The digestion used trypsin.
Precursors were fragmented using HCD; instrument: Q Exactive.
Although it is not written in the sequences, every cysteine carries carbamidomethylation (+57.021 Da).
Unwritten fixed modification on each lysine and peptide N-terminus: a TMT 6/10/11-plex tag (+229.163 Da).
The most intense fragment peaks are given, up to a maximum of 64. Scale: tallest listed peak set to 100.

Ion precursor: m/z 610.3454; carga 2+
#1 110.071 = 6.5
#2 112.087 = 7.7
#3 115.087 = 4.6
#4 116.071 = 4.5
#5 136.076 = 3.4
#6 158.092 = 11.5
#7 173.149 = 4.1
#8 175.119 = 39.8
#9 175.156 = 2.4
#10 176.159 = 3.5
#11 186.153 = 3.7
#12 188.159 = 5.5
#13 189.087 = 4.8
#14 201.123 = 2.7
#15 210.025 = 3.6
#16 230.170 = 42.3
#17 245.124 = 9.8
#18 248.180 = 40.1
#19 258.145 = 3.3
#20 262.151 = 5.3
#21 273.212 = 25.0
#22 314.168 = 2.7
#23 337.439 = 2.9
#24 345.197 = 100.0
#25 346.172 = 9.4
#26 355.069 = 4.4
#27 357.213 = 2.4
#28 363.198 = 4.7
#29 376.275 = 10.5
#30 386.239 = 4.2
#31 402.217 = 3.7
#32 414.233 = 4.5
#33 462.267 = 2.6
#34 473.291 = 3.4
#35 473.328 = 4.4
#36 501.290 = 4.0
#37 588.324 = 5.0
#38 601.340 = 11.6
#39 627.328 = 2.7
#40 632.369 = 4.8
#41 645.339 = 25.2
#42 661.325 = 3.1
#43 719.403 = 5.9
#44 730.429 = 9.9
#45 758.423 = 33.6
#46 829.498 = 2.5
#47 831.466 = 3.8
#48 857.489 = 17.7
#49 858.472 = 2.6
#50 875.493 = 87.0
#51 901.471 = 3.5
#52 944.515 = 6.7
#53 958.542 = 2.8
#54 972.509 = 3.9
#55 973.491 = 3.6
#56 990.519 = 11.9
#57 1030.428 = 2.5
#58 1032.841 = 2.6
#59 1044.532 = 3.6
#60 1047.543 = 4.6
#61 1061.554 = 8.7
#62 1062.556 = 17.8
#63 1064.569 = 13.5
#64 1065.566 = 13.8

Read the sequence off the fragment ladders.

The neutral mass of the precursor (m/z 610.3454, 2+) is 1218.676 Da.

y ladder from the C-terminus, baseline water + proton = 19.018:
y1 175.119: +156.101 = R
y2 262.151: +87.032 = S
y3 363.198: +101.047 = T
y4 462.267: +99.069 = V
y6 632.369: +170.102 = perhaps A + V, or G + L/I (order unknown)
y7 719.403: +87.034 = S
y 875.493: +156.090 = perhaps R, or G + V (order unknown)
Last y ion to whole peptide (MH+): 344.19 = tentatively D, after taking off the terminal +229.16

b ions: N-terminus first, starting mass one proton (1.007):
b1 345.197: +344.190 = tentatively D, after taking off the terminal +229.16
b2 402.217: +57.020 = G
b3 501.290: +99.073 = V
b4 588.324: +87.034 = S
b5 645.339: +57.015 = G
b6 758.423: +113.084 = L/I
b7 857.489: +99.066 = V
b8 958.542: +101.053 = T
Step from the final b ion to the whole peptide (MH+ - H2O): 243.13 = perhaps R + S (order unknown)

The steps fix [344.190]GVSGLVTSR, where a mass stands for residues that they leave open. Each L may be isoleucine.

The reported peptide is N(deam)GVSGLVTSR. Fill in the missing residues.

Gap 344.190 -> (tmt)-N(deam) (344.190)
The whole peptide comes to 1218.677 Da, against 1218.676 measured.

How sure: secure, 99%
Interpreted peaks: 112.09 (imm. R-NH3), 158.09 (y1-NH3), 175.12 (y1), 189.09 (int(TS)), 201.12 (int(VT)), 230.17 (tag ion), 245.12 (y2-NH3), 258.15 (int(SGL)), 262.15 (y2), 345.20 (b1), 346.17 (y3-NH3), 357.21 (int(VSGL)), 363.20 (y3), 402.22 (b2), 462.27 (y4), 473.29 (a3), 501.29 (b3), 588.32 (b4), 601.34 (prec-H2O^2), 627.33 (b5-H2O), 632.37 (y6), 645.34 (b5), 719.40 (y7), 730.43 (a6), 758.42 (b6), 829.50 (a7), 857.49 (b7), 858.47 (y9-NH3), 875.49 (y9), 958.54 (b8)